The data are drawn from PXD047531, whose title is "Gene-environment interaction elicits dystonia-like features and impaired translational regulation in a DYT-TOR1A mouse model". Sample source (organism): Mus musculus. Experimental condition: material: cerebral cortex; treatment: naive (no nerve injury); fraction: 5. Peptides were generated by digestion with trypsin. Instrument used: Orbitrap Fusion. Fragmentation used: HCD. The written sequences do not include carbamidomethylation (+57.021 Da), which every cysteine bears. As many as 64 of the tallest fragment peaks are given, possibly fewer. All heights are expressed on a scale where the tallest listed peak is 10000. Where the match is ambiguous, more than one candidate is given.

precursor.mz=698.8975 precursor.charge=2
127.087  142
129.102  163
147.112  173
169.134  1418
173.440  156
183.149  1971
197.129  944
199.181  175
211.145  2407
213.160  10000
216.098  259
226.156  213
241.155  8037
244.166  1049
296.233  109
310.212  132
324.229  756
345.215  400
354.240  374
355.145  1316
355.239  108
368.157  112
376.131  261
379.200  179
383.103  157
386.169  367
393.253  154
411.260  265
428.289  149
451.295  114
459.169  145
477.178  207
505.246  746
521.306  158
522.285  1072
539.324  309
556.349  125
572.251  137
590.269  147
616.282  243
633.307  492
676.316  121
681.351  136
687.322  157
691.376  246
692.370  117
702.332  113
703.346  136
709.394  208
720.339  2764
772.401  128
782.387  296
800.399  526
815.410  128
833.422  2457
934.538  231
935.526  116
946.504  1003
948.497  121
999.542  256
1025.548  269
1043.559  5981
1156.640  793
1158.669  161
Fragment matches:
- y1-H2O, 129.10
- y1, 147.11
- internal-IP-CO, 183.15
- internal-IP, 211.15
- a2, 213.16
- internal-SQ, 216.10
- y2-H2O, 226.16
- b2, 241.16
- y2, 244.17
- internal-IIP, 324.23
- y3, 345.22
- b3, 354.24
- internal-SQC, 376.13
- internal-PLIS, 411.26
- b4, 451.30
- internal-SQCT, 477.18
- y4, 505.25
- y9^2+, 522.29
- internal-PLISQ, 539.32
- y5-NH3, 616.28
- y5, 633.31
- y6-H2O, 702.33
- y6, 720.34
- y7-H2O, 815.41
- y7, 833.42
- y8, 946.50
- y9-H2O, 1025.55
- y9, 1043.56
- y10, 1156.64
Best hit: [+26.0157]-TIIPLISQCTPK (high)
Monoisotopic mass: 1395.7796 Da
Mass error: +0.6 ppm
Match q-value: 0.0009
Precursor neutral mass: 1395.780 Da